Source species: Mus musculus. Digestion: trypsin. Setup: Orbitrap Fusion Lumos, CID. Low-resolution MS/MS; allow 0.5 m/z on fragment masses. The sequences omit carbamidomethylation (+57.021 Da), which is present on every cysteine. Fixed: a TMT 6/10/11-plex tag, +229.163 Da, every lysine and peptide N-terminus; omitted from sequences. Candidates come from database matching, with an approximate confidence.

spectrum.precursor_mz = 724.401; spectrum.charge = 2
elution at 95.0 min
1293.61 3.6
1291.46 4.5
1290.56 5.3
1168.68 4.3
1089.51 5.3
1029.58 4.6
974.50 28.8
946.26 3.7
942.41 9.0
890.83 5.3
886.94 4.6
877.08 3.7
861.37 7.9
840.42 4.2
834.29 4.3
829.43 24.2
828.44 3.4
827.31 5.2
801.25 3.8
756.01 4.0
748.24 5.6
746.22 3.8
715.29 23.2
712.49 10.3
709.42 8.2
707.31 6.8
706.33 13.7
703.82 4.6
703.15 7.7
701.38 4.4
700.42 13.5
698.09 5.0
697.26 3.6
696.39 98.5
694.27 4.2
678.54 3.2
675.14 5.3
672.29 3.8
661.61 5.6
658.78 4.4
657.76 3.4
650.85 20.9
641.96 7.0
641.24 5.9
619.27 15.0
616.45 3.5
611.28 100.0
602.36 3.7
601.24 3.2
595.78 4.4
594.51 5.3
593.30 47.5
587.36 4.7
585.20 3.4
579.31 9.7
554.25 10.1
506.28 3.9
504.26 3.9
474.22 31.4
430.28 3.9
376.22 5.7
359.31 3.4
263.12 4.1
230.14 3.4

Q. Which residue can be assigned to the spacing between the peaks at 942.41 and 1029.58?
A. With a residue mass of 87.03, serine (S) matches the gap of 87.17.

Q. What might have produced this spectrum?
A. EDLLEISRPF
How sure: secure, 99%
Next best: none

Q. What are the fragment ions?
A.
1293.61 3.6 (unknown)
1291.46 4.5 (unknown)
1290.56 5.3 (unknown)
1168.68 4.3 (unknown)
1089.51 5.3 (y9)
1029.58 4.6 (b7)
974.50 28.8 (y8)
946.26 3.7 (unknown)
942.41 9.0 (b6)
890.83 5.3 (unknown)
886.94 4.6 (unknown)
877.08 3.7 (unknown)
861.37 7.9 (y7)
840.42 4.2 (unknown)
834.29 4.3 (unknown)
829.43 24.2 (b5)
828.44 3.4 (unknown)
827.31 5.2 (unknown)
801.25 3.8 (unknown)
756.01 4.0 (unknown)
748.24 5.6 (y6)
746.22 3.8 (unknown)
715.29 23.2 (prec-H2O++)
712.49 10.3 (unknown)
709.42 8.2 (unknown)
707.31 6.8 (unknown)
706.33 13.7 (unknown)
703.82 4.6 (unknown)
703.15 7.7 (unknown)
701.38 4.4 (b4 isotope)
700.42 13.5 (b4)
698.09 5.0 (unknown)
697.26 3.6 (unknown)
696.39 98.5 (unknown)
694.27 4.2 (unknown)
678.54 3.2 (unknown)
675.14 5.3 (unknown)
672.29 3.8 (a4)
661.61 5.6 (unknown)
658.78 4.4 (unknown)
657.76 3.4 (unknown)
650.85 20.9 (unknown)
641.96 7.0 (unknown)
641.24 5.9 (unknown)
619.27 15.0 (y5)
616.45 3.5 (unknown)
611.28 100.0 (unknown)
602.36 3.7 (y5-NH3)
601.24 3.2 (y5-H2O)
595.78 4.4 (unknown)
594.51 5.3 (unknown)
593.30 47.5 (b8++)
587.36 4.7 (b3)
585.20 3.4 (unknown)
579.31 9.7 (unknown)
554.25 10.1 (unknown)
506.28 3.9 (y4)
504.26 3.9 (unknown)
474.22 31.4 (b2)
430.28 3.9 (unknown)
376.22 5.7 (unknown)
359.31 3.4 (unknown)
263.12 4.1 (y2)
230.14 3.4 (unknown)

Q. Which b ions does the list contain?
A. b2, b3, b4, b5, b6, b7 and b8.

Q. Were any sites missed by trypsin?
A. No missed sites.

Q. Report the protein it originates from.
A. Carboxylesterase 3B (Ces3b, Q8VCU1), residues 368 to 377.

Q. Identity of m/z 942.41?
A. The ion b6 accounts for m/z 942.41: the first 6 residues (EDLLEI), charge 1+.